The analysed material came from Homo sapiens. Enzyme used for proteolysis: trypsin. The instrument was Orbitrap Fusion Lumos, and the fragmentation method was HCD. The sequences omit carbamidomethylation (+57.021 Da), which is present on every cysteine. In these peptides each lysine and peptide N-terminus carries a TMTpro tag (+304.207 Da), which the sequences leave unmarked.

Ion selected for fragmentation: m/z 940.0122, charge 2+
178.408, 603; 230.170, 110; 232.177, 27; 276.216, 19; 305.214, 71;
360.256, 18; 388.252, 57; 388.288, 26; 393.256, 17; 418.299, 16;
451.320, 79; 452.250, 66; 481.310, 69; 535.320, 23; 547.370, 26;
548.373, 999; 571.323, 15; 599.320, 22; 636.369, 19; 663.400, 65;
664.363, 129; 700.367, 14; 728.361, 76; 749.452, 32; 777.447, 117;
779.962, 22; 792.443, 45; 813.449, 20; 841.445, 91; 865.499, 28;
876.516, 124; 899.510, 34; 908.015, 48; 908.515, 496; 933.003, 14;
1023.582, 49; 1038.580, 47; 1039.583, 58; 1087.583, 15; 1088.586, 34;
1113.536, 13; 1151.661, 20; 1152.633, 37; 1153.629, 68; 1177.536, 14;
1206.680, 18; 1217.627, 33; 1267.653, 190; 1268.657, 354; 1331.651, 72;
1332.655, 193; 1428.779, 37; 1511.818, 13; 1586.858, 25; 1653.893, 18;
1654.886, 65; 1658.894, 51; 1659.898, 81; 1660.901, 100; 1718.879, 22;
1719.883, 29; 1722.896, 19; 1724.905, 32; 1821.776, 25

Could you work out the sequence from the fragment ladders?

Precursor: m/z 940.0122; charge: 2+; neutral mass: 1878.010 Da.

From the C-terminus, the y series, with water plus one proton (19.018) as its origin:
y1 451.320: +432.302 = K(+304.21)
y2 548.373: +97.053 = P
y3 663.400: +115.027 = D
y4 792.443: +129.043 = E
y6 1038.580: +246.137 = a mass that would fit F + V
y7 1151.661: +113.081 = L/I
From the final y ion to the full peptide (MH+): 727.36 = an unresolved gap

Start at 1.007 (a proton) and follow the b series from the N-terminus:
b1 452.250: +451.243 = M(+15.99) with the terminal +304.21
b2 599.320: +147.070 = F
b3 728.361: +129.041 = E
b4 841.445: +113.084 = L/I
b6 1087.583: +246.138 = a mass that would fit F + V
b8 1331.651: +244.068 = a mass that would fit D + E
The whole peptide (MH+ - H2O) lies 529.36 above the last b ion, matching a mass that would fit K(+304.21) + P

Putting the steps together: M[+15.9949]FEL[246.138 Da]EDPK. This is not a full sequence. I and L are not distinguished.

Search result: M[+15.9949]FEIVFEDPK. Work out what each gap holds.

The gap of 246.138 is VF, calculated 246.137.
Whole peptide: calculated 1878.009 Da, measured 1878.010.

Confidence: near certain
Peak labels: 451.32 [y1], 548.37 [y2], 663.40 [y3], 792.44 [y4], 1038.58 [y6], 1151.66 [y7], 452.25 [b1], 599.32 [b2], 728.36 [b3], 841.45 [b4], 1087.58 [b6], 1331.65 [b8], 535.32 [b2-64], 664.36 [b3-64], 777.45 [b4-64], 876.52 [b5-64], 1023.58 [b6-64], 1152.63 [b7-64], 1267.65 [b8-64], 571.32 [a2], 700.37 [a3], 813.45 [a4], 908.02 [prec-64^2+], 305.21 [tag ion], 1039.58 [y6 iso1]